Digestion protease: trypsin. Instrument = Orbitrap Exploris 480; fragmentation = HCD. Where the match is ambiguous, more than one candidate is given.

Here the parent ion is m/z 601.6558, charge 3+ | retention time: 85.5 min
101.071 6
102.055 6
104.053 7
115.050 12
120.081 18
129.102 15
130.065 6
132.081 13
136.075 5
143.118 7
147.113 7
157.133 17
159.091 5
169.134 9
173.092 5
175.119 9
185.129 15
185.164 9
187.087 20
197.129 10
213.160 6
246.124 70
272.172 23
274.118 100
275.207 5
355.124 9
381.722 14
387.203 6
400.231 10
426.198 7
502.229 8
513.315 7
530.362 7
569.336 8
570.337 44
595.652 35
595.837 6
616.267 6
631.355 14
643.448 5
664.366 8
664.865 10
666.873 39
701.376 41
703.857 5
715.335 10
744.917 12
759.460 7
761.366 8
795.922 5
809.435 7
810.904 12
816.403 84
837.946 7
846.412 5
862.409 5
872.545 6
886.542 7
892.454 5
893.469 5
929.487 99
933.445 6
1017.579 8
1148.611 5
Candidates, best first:
  QGEGVAATIVDLGNRFR 0.99
PTMs: none
Elemental formula: C77H127N25O25
Calculated monoisotopic mass: 1801.9435 Da
Matched intensity: 18%
Backbone bonds with an ion: 8 of 16
Protein match: L-arabinose isomerase (araA, A0A139LS01)
Protein positions: 388-404
Taxon: Bacteroides intestinalis
Precursor neutral mass: 1801.946 Da
Order not fixed by the main ion series: G4-V5, T8-D11, L12-F16
Ions assigned: 101.071 a1, 102.055 immonium E, 120.081 immonium F, 175.119 y1, 355.124 b4-NH3, 381.722 y6(2+), 595.652 prec-H2O(3+), 595.837 y10(2+), 631.355 y11(2+), 666.873 y12(2+), 744.917 y14(2+), 809.435 y15(2+), 837.946 y16(2+)
Looks chimeric with: SWLDMGLQPR (2+), giving 272.172 y2, 274.118 b2, 387.203 b3, 400.231 y3, 502.229 b4, 513.315 y4, 570.337 y5, 701.376 y6, 816.403 y7, 929.487 y8